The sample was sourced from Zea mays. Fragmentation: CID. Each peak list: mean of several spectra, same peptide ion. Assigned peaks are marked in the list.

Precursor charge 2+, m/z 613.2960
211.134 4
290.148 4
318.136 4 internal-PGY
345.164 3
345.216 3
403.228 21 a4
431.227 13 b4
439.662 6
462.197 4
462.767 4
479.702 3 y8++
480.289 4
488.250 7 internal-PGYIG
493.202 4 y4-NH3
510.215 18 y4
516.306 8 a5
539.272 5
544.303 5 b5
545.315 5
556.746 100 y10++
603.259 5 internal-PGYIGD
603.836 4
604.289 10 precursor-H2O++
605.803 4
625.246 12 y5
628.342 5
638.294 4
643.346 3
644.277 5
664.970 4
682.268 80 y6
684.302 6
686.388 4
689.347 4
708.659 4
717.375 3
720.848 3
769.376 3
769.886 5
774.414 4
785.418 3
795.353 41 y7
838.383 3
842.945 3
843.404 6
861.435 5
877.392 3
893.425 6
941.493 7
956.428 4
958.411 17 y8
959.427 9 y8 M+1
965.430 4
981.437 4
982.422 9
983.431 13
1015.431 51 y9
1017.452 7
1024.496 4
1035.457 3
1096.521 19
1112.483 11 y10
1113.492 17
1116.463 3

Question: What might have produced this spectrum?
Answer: LPGYIGDGYDR (0.99)

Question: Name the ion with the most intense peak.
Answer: The peak at m/z 556.746 is y10++: the last 10 residues (PGYIGDGYDR), charge 2+.